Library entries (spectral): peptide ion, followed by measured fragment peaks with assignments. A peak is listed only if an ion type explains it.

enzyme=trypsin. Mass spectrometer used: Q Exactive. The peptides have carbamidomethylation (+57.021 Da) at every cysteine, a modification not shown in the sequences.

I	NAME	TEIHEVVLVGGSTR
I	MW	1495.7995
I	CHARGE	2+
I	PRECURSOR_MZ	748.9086
mass/charge|relative abundance|ion
110.072|100|imm(H)
1016.574|80|y10
887.531|65|y9
998.564|52|y10-H2O
788.463|51|y8
689.394|39|y7
231.098|37|b2
477.242|33|y5
1153.631|30|y11
576.311|30|y6
610.283|29|b5
267.109|29|int HE
481.240|23|b4
251.150|19|int IH
709.353|18|b6
203.103|15|a2
453.246|14|a4
380.194|13|int EIH
366.178|13|int HEV
175.119|12|y1
582.290|11|a5
808.421|11|b7
223.156|6|int IH-CO
420.221|4|y4
239.114|4|int HE-CO
Chance of being right: 99%

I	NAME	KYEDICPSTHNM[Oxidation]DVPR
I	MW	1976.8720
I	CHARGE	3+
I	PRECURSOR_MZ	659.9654
mass/charge|relative abundance|ion
371.241|100|y3
272.172|64|y2
1105.539|63|y10-CH4SO
136.076|59|imm(Y)
1169.538|54|y10
683.348|49|y6-CH4SO
408.140|44|int YED
175.119|39|y1
245.077|38|int ED
747.347|32|y6
884.406|26|y7
255.145|24|y2-NH3
569.304|20|y5-CH4SO
820.407|18|y7-CH4SO
292.166|18|b2
275.139|18|b2-NH3
293.113|16|int YE
649.319|16|b5
519.209|15|b4-NH3
536.235|15|b4
274.155|15|b2-H2O
358.161|15|int EDI
486.268|14|y4
493.230|13|y8^2+
1072.485|13|y9
265.119|11|int YE-CO
809.352|10|b6
921.454|8|y8-CH4SO
421.208|8|b3
403.198|7|b3-H2O
585.272|7|y10^2+
1329.568|7|y11
274.123|6|int IC
252.109|6|int HN
345.123|6|int CPS
Chance of being right: 99%